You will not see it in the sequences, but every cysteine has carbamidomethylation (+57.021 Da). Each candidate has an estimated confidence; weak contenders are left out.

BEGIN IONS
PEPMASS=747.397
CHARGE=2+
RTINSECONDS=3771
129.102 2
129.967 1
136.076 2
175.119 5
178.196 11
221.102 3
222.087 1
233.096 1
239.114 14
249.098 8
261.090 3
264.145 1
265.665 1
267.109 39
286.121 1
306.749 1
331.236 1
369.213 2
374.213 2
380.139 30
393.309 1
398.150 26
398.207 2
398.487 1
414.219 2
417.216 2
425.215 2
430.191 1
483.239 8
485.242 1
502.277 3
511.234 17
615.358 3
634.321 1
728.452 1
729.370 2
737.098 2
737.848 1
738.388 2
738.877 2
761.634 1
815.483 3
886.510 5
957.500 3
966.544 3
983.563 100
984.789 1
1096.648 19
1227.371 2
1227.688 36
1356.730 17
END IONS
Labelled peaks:
| m/z | ion |
|---|---|
| 175.12 | y1 +R |
| 374.21 | y3 +AQ |
| 502.28 | y4 +Q |
| 615.36 | y5 +I |
| 886.51 | y8 +ASL |
| 983.56 | y9 +P |
| 1096.65 | y10 +L |
| 1227.69 | y11 +M |
| 1356.73 | y12 +E |
| 267.11 | b2 +HE |
| 398.15 | b3 +M |
| 511.23 | b4 +L |
| 485.24 | y4-NH3 |
| 966.54 | y9-NH3 |
| 249.10 | b2-H2O |
| 380.14 | b3-H2O |
| 239.11 | a2 |
| 483.24 | a4 |
| 738.39 | parent-H2O++ |
| 233.10 | int. EM-CO |
| 261.09 | int. EM |
| 369.21 | int. LPAS |
Best candidate: HEMLPASLIQAQR
Assignment confidence: near certain, 99%
Modifications: none
Chemical formula: C64H108N20O19S
Calculated mass: 1492.7820 Da
Bonds covered: 9 of 12
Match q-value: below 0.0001
Species: Homo sapiens

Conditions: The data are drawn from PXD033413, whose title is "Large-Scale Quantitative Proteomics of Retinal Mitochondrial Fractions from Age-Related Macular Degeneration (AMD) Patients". Source organism: Homo sapiens. Sample conditions: material: retinal pigment epithelium, organelle-enriched fraction; clinical group: no AMD (Minnesota Grading System stage 1). Proteins were digested with trypsin. Data acquired on Orbitrap Fusion Lumos.